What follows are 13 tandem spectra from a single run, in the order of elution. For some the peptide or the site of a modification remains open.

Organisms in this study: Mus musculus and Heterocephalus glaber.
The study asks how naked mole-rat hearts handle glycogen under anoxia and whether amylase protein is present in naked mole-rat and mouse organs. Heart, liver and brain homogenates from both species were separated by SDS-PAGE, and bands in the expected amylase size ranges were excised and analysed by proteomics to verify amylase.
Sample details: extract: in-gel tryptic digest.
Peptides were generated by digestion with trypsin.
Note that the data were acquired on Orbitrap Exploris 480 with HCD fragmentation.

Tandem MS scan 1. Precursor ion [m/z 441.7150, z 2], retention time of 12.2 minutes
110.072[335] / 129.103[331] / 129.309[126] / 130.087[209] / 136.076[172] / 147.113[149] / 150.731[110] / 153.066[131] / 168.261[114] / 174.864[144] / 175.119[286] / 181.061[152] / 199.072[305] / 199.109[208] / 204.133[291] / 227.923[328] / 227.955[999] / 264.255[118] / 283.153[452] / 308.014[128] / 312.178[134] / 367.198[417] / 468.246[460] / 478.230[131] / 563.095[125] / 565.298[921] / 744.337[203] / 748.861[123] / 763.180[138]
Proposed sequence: ESTPTYGK
ID confidence: good, 90%
Modified residues: none
Formula: C38H59N9O15
Matched intensity: 51%
Cleavages seen: 5 of 7
Ions assigned: 565.298 (y5); 468.246 (y4); 283.153 (y5^2); 367.198 (y3); 129.103 (y1-18); 199.072 (b2-18); 204.133 (y2); 130.087 (y1-17); 199.109 (int(TP)); 136.076 (immonium Y); 147.113 (y1)

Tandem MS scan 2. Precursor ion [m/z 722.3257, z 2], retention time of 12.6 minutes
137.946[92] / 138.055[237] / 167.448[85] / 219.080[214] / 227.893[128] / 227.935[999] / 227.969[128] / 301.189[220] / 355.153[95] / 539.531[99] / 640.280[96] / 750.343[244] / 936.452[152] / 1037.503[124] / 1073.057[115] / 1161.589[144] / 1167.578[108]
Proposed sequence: AM[+15.9949]STTSVSSM[+15.9949]QPGK
ID confidence: good, 90%
Modified residues: oxidation on M2 and oxidation on M10
Formula: C56H98N16O24S2
Matched intensity: 33%
Cleavages seen: 5 of 13
Ions assigned: 750.343 (y7); 301.189 (y3); 219.080 (b2); 936.452 (y9); 1161.589 (y12-64); 1037.503 (y10)

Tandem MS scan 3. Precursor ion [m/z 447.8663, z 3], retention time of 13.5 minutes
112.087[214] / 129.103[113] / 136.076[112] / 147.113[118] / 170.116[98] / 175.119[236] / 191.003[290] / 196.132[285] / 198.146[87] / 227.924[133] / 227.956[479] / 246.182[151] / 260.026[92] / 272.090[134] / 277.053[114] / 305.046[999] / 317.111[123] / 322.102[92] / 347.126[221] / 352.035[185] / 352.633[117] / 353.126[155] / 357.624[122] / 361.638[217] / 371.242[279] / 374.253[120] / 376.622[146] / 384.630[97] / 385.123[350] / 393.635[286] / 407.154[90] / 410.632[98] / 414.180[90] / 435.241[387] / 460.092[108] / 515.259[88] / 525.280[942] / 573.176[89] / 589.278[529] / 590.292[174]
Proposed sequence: unassigned

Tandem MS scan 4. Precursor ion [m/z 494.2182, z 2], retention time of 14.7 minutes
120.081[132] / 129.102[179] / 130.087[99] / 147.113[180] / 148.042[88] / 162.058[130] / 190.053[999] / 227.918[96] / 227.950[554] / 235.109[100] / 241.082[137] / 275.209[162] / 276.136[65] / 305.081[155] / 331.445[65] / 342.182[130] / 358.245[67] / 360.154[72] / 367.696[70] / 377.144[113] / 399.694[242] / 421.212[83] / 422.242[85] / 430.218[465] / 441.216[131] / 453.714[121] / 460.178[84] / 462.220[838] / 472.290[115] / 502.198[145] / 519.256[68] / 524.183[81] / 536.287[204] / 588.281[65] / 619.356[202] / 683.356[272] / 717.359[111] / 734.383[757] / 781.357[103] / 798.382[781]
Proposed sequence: [+42.0106]-M[+15.9949]DFNM[+15.9949]KK
ID confidence: firm, 99%
Modified residues: acetylation on the N-terminus, oxidation on M1 and oxidation on M5
Formula: C41H66N10O14S2
Matched intensity: 76%
Cleavages seen: 6 of 6
Ions assigned: 190.053 (b1); 462.220 (precursor-64^2); 798.382 (y6); 734.383 (y6-64); 683.356 (y5); 399.694 (y6^2); 536.287 (y4); 619.356 (y5-64); 147.113 (y1); 129.102 (y1-18); 275.209 (y2); 305.081 (b2); 502.198 (b4-64); 241.082 (b2-64); 120.081 (immonium F); 162.058 (a1); 342.182 (y5^2); 472.290 (y4-64); 377.144 (int(DFN)); 781.357 (y6-17); 130.087 (y1-17); 422.242 (y3); 524.183 (int(DFNM[+15.9949])); 367.696 (y6-64^2); 519.256 (y4-17); 358.245 (y3-64); 276.136 (int(M[+15.9949]K))

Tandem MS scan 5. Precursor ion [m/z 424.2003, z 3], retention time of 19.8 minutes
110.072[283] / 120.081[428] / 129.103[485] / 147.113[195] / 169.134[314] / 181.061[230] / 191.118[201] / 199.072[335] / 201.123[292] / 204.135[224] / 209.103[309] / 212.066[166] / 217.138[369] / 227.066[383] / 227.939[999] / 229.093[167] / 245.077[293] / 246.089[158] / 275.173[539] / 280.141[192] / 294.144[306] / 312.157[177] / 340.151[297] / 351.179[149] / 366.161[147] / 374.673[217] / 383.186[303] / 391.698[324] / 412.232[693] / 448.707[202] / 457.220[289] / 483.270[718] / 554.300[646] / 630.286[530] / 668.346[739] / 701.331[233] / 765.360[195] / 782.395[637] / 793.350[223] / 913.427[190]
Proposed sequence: EDLMNNAAHAGK
ID confidence: firm, 99%
Modified residues: none
Formula: C51H83N17O19S
Matched intensity: 62%
Cleavages seen: 10 of 11
Ions assigned: 668.346 (y7); 483.270 (y5); 412.232 (y4); 554.300 (y6); 782.395 (y8); 275.173 (y3); 129.103 (y1-18); 227.066 (b2-18); 391.698 (y8^2); 209.103 (int(AH)); 383.186 (y8-17^2); 340.151 (b3-18); 245.077 (b2); 457.220 (y9^2); 110.072 (immonium H); 204.135 (y2); 448.707 (y9-17^2); 147.113 (y1); 765.360 (y8-17); 280.141 (int(AAH)); 913.427 (y9); 229.093 (int(NN)); 246.089 (int(MN)); 351.179 (int(AAHA))

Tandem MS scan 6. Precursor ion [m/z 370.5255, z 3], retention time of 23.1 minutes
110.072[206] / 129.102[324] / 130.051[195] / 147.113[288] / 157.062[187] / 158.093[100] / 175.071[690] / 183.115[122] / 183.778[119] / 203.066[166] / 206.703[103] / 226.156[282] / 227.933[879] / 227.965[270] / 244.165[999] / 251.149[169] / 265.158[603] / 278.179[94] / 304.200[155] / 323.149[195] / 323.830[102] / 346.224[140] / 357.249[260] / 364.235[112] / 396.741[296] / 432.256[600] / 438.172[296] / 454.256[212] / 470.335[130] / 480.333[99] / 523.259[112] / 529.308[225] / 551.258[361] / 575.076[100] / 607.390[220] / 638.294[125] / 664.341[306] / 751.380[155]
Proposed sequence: DSDGQHLLPK
ID confidence: firm, 99%
Modified residues: none
Formula: C47H76N14O17
Matched intensity: 48%
Cleavages seen: 7 of 9
Ions assigned: 244.165 (y2); 175.071 (a2); 129.102 (y1-18); 396.741 (y7^2); 438.172 (int(DGQH)); 147.113 (y1); 226.156 (y2-18); 357.249 (y3); 607.390 (y5); 454.256 (y8^2); 110.072 (immonium H); 323.149 (int(GQH)); 203.066 (b2); 304.200 (y5^2); 470.335 (y4); 364.235 (int(HLL))

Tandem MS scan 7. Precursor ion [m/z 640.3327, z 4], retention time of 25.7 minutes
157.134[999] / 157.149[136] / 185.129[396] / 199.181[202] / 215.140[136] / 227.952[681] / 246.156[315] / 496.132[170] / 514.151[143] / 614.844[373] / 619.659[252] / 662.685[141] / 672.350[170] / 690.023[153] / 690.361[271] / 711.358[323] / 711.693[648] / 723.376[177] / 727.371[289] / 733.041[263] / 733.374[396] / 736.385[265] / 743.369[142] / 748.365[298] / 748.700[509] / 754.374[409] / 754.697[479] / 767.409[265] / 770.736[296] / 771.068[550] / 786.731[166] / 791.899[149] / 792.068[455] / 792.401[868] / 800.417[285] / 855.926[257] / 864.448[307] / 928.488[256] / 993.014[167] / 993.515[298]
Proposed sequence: unknown

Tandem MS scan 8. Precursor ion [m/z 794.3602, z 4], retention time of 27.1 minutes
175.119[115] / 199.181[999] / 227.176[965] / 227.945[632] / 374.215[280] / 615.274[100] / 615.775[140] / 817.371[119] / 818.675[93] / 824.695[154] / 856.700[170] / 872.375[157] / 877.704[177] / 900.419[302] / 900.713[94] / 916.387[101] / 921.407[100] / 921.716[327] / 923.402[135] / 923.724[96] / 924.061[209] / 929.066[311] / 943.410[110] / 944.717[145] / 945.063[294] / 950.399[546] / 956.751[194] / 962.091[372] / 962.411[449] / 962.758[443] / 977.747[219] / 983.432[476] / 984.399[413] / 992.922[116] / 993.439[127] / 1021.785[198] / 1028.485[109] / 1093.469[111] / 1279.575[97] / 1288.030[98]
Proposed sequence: LLVSMC[+57.0215]QGNRDENQSVNHQM[+15.9949]AQEDAQR
ID confidence: good, 85%
Modified residues: carbamidomethylation on C6 and oxidation on M20
Formula: C124H204N44O48S3
Matched intensity: 42%
Cleavages seen: 7 of 26
From protein: Annexin (Anxa7, G5C7G6)
Ions assigned: 199.181 (a2); 227.176 (b2); 950.399 (y24^3); 983.432 (y25^3); 900.419 (y8-64); 374.215 (y3); 877.704 (y22^3); 615.775 (y10^2 iso1); 817.371 (y7); 175.119 (y1); 615.274 (y10^2); 1279.575 (y11-64)

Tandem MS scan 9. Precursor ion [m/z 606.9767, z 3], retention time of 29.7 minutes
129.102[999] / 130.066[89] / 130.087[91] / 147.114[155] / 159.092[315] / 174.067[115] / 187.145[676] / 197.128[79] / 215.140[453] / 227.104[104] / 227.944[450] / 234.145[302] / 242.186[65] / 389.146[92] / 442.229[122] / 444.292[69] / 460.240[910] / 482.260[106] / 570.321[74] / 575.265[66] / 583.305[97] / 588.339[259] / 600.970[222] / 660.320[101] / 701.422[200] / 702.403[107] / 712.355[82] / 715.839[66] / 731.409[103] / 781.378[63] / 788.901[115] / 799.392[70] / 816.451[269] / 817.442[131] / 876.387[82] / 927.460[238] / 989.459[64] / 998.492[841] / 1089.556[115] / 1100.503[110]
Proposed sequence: ELKETESWDIKPESK
ID confidence: firm, 99%
Modified residues: none
Formula: C80H127N19O29
Matched intensity: 63%
Cleavages seen: 9 of 14
From protein: Aspartyl aminopeptidase (Dnpep, A0AAX6QLM2)
Ions assigned: 129.102 (y1-18); 460.240 (y4); 215.140 (a2); 159.092 (immonium W); 234.145 (y2); 816.451 (y7); 588.339 (y5); 600.970 (precursor-18^3); 701.422 (y6); 147.114 (y1); 442.229 (y4-18); 1089.556 (y9); 788.901 (y13^2); 1100.503 (b9-18); 482.260 (b4-18); 227.104 (int(PE)); 660.320 (y11^2); 583.305 (b5-18); 389.146 (int(SWD)); 130.087 (y1-17); 712.355 (b6-18); 570.321 (y5-18); 799.392 (b7-18); 715.839 (y12-18^2); 242.186 (int(LK))

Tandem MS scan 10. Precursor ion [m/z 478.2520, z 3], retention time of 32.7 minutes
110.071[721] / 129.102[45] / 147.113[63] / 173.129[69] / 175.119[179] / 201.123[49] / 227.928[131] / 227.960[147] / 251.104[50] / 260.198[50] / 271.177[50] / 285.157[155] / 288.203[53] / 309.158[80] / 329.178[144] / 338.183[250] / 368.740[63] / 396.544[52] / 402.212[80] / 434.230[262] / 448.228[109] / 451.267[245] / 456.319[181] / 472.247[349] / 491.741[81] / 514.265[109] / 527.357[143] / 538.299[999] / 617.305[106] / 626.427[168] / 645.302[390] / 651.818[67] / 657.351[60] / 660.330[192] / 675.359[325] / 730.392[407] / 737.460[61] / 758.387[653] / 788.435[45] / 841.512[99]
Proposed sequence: IDREMLHSYLR
ID confidence: firm, 99%
Modified residues: none
Formula: C62H101N19O18S
Matched intensity: 76%
Cleavages seen: 9 of 10
Ions assigned: 538.299 (y4); 110.071 (immonium H); 758.387 (b6); 730.392 (a6); 645.302 (b5); 472.247 (precursor-18^3); 675.359 (y5); 338.183 (y5^2); 451.267 (y3); 660.330 (y10^2); 175.119 (y1); 329.178 (y5-18^2); 514.265 (b4); 448.228 (b7^2); 617.305 (a5); 491.741 (b8^2); 402.212 (y9^3); 651.818 (y10-17^2); 657.351 (y5-18); 288.203 (y2); 271.177 (y2-17); 251.104 (int(SY)); 201.123 (a2); 788.435 (y6)

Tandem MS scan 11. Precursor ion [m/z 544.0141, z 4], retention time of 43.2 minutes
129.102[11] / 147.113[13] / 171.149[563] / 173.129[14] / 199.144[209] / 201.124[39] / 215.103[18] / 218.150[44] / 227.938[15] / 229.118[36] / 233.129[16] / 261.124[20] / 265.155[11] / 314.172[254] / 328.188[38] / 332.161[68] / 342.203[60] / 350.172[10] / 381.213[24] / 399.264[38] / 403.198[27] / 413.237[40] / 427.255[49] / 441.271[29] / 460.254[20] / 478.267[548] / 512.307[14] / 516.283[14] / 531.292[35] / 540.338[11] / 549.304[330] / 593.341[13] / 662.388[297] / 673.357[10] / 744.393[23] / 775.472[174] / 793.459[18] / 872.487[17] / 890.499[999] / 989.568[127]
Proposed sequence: unidentified
Some peaks fit a peptide that may have been co-isolated: VVDLLAPYAK/2 at m/z 544.82, with 147.113 (y1); 199.144 (b2); 218.150 (y2); 314.172 (b3); 381.213 (y3); 427.255 (b4); 478.267 (y4); 540.338 (b5); 549.304 (y5); 662.388 (y6); 775.472 (y7); 890.499 (y8); 989.568 (y9)

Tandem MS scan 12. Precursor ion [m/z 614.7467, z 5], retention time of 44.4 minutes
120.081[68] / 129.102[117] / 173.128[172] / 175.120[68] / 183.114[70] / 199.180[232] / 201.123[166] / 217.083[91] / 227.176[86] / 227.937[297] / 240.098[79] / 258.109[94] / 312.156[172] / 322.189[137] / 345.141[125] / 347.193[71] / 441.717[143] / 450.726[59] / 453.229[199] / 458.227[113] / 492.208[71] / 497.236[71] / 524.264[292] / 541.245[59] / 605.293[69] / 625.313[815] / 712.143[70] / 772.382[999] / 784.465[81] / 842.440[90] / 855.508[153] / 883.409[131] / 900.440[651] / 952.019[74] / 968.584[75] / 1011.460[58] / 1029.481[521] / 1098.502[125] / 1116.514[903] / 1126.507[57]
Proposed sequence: unassigned

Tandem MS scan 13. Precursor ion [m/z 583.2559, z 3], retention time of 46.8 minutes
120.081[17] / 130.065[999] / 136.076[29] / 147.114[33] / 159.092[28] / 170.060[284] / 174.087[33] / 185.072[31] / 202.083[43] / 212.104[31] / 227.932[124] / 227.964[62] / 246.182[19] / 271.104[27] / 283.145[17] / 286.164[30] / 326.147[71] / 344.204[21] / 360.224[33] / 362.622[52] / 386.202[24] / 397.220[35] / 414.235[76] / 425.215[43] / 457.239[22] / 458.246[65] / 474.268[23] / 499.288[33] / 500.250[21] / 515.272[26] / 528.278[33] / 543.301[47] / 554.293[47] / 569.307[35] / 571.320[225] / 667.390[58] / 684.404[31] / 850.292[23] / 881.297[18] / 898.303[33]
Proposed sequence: unknown